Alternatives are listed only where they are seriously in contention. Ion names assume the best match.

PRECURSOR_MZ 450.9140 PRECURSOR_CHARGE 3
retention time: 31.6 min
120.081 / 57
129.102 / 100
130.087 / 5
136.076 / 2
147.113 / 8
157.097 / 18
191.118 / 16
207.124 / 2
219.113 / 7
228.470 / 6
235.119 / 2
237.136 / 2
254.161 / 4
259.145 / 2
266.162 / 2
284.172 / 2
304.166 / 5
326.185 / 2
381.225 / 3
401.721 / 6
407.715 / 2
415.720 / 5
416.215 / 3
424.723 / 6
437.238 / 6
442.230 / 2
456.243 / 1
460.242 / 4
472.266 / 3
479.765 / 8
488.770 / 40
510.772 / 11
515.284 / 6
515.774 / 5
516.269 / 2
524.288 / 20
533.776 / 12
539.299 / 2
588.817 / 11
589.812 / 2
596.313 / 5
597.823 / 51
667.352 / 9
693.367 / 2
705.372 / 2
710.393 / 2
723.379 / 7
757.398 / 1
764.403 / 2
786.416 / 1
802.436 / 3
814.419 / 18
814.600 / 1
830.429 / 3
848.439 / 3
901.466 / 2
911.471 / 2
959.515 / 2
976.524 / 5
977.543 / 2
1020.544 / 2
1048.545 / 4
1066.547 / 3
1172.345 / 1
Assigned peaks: y1 +K at 147.113, y2 +H at 284.172, y3 +P at 381.225, y3^2+ at 191.118, y5 +TG at 539.299, y7 +PS at 723.379, y9 +PR at 976.524, y9^2+ at 488.770, y10^2+ +A at 524.288, y11^2+ +F at 597.823, b2 +GV at 157.097, b3 +F at 304.166, y1-NH3 at 130.087, y2-H2O at 266.162, y7-H2O at 705.372, y9-NH3 at 959.515, y9-H2O^2+ at 479.765, y10-H2O^2+ at 515.284, y10-NH3^2+ at 515.774, y11-H2O^2+ at 588.817, a2 at 129.102, internal PH-CO at 207.124, internal FA at 219.113, internal PH at 235.119, internal PR at 254.161, internal FAPR at 472.266, internal PRPSTG at 596.313, Imm-F at 120.081
Match: GVFAPRPSTGPHK
Conf.: secure, 99%
Modifications: none | Intensity explained: 75% | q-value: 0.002 | Precursor neutral mass: 1349.720 Da | Cleavage: one end was not made by the enzyme | Residues the ladder does not order: G1-V2, P5-R6, P7-S8, T9-G10

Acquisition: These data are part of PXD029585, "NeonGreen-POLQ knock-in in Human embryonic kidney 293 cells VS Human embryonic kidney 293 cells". Organism of origin: Homo sapiens. Protein digestion was performed with trypsin. Instrument: Orbitrap Exploris 480, HCD.